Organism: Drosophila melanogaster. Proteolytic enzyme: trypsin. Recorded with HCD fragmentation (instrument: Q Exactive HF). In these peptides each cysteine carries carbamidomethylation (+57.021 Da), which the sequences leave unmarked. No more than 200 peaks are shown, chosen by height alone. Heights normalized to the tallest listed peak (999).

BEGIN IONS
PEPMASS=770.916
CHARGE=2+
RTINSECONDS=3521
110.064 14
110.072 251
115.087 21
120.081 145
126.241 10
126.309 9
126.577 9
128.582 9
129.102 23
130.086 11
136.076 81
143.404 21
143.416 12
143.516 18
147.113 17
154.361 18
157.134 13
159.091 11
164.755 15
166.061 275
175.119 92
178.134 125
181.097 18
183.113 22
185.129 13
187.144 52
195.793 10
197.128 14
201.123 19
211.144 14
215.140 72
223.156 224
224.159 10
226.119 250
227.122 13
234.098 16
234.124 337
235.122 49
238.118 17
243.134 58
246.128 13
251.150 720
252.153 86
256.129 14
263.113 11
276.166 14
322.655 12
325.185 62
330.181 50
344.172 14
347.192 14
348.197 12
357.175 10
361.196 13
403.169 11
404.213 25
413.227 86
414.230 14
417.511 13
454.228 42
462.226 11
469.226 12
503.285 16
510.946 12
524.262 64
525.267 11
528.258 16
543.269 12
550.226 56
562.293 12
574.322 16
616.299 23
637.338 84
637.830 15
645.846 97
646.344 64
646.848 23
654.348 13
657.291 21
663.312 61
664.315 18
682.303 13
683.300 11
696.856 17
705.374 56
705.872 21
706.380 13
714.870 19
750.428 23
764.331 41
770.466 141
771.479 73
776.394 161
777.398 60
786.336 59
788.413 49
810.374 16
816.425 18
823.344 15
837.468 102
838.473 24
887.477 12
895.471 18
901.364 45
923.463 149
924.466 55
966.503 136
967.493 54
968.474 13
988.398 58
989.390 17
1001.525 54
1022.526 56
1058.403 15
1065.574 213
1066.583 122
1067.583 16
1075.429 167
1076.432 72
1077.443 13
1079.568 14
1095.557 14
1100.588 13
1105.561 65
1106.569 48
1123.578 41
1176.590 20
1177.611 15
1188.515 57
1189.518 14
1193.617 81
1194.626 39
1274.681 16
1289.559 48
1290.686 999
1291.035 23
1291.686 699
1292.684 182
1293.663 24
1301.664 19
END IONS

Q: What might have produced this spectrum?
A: {"LHPQVESLIYWR": "firm"}

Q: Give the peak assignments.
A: [(175.119, "y1"), (361.196, "y2"), (524.262, "y3"), (750.428, "y5"), (837.468, "y6"), (966.503, "y7"), (1065.574, "y8"), (1290.686, "y10"), (645.846, "y10^2"), (251.150, "b2"), (344.172, "y2-NH3"), (705.374, "y11-H2O^2"), (223.156, "a2"), (183.113, "internal SL-H2O"), (201.123, "internal SL"), (226.119, "internal PQ"), (325.185, "internal PQV"), (357.175, "internal QVE"), (454.228, "internal PQVE"), (654.348, "internal PQVESL"), (110.072, "immonium H"), (136.076, "immonium Y"), (159.091, "immonium W"), (224.159, "a2+i"), (227.122, "internal PQ+i"), (252.153, "b2+i"), (525.267, "y3+i"), (646.344, "y10^2+i"), (646.848, "y10^2+2i"), (705.872, "y11-H2O^2+i"), (706.380, "y11-H2O^2+2i"), (838.473, "y6+i"), (1066.583, "y8+i"), (1067.583, "y8+2i"), (1291.686, "y10+i"), (1292.684, "y10+2i")]

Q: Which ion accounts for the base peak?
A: At m/z 1290.686: y10, corresponding to the last 10 residues (PQVESLIYWR), charge 1+.